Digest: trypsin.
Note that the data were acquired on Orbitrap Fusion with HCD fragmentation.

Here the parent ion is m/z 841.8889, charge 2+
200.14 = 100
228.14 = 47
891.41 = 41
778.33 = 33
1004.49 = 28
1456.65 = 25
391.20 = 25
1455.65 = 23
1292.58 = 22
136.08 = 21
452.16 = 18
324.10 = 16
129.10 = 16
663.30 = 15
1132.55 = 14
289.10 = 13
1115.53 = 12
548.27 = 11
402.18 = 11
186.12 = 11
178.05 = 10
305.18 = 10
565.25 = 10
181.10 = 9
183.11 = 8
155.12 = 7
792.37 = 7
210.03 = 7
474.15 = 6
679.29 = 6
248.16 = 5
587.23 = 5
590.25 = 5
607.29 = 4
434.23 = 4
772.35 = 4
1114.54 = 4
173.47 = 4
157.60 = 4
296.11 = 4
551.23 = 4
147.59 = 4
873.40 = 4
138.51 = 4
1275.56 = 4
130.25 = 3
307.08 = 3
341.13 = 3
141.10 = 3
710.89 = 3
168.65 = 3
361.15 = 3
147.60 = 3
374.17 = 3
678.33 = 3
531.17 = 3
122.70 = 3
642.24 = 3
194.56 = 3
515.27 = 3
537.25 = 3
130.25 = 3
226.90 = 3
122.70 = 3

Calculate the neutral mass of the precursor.
1681.763 Da. Working: subtract the proton mass 1.00728 from the m/z, then multiply by 2.

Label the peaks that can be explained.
[(248.16, "y2 +KT"), (305.18, "y3 +G"), (434.23, "y4 +E"), (548.27, "y5 +N"), (663.30, "y6 +D"), (778.33, "y7 +D"), (891.41, "y8 +I"), (1004.49, "y9 +I"), (1132.55, "y10 +Q"), (1292.58, "y11 +C[Carbamidomethyl]"), (1455.65, "y12 +Y"), (228.14, "b2 +NI"), (391.20, "b3 +Y"), (551.23, "b4 +C[Carbamidomethyl]"), (679.29, "b5 +Q"), (792.37, "b6 +I"), (873.40, "y8-H2O"), (1114.54, "y10-H2O"), (1115.53, "y10-NH3"), (1275.56, "y11-NH3"), (374.17, "b3-NH3"), (200.14, "a2"), (186.12, "int GK"), (289.10, "int C[Carbamidomethyl]Q"), (296.11, "int YC[Carbamidomethyl]-CO"), (324.10, "int YC[Carbamidomethyl]"), (402.18, "int C[Carbamidomethyl]QI"), (452.16, "int YC[Carbamidomethyl]Q"), (474.15, "int DDNE"), (515.27, "int C[Carbamidomethyl]QII"), (565.25, "int IYC[Carbamidomethyl]Q"), (136.08, "imm(Y)"), (1456.65, "y12 isotope")]

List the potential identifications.
NIYC[Carbamidomethyl]QIIDDNEGKT
P(correct): 99%

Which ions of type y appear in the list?
y2, y3, y4, y5, y6, y7, y8, y9, y10, y11 and y12.

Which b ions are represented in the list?
b2, b3, b4, b5 and b6.